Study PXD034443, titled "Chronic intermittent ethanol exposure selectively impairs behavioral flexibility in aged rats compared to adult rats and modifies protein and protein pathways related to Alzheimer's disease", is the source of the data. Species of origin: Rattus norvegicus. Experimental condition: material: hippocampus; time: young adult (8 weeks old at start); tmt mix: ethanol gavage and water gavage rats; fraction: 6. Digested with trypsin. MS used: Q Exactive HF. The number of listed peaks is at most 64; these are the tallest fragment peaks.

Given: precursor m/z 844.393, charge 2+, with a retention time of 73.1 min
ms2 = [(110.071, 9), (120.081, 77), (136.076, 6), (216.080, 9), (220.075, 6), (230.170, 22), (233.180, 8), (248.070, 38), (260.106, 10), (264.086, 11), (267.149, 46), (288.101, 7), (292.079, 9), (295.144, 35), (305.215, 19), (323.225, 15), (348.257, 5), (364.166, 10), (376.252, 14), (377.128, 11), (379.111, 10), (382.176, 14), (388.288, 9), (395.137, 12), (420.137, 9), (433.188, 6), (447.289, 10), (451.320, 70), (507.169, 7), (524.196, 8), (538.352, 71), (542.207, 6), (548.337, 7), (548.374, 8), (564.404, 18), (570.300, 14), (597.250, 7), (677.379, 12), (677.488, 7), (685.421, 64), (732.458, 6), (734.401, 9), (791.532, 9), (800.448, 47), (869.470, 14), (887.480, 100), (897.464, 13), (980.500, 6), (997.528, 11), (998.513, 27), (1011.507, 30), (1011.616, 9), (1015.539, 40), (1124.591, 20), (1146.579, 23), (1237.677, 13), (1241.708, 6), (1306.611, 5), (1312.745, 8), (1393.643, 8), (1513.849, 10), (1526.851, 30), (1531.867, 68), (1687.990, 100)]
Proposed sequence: FFSC[Carbamidomethyl]MQSDFSK[TMTpro] (99%)
Mods: carbamidomethylation on C4 and a TMTpro tag on K11 | Chemical formula: C69[13C]7H111N15[15N]2O22S2 | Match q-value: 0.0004 | Source protein: NAD-dependent protein deacetylase sirtuin-2 (Sirt2, Q5RJQ4) | Stretches of unproven order: none
Marked peaks:
ion	m/z
y1	451.320
y2	538.352
y3	685.421
y4	800.448
y5	887.480
y6	1015.539
y7	1146.579
y8	1306.611
y9	1393.643
b2	295.144
b3	382.176
b4	542.207
y5-H2O	869.470
y6-H2O	997.528
y6-NH3	998.513
b3-H2O	364.166
b4-H2O	524.196
a2	267.149
int SC[Carbamidomethyl]-CO	220.075
int SC[Carbamidomethyl]	248.070
int MQ	260.106
int C[Carbamidomethyl]M-CO	264.086
int C[Carbamidomethyl]M	292.079
int FSC[Carbamidomethyl]-H2O	377.128
int SC[Carbamidomethyl]M	379.111
int FSC[Carbamidomethyl]	395.137
int C[Carbamidomethyl]MQ	420.137
int SC[Carbamidomethyl]MQ	507.169
F immonium	120.081
whole tag	305.215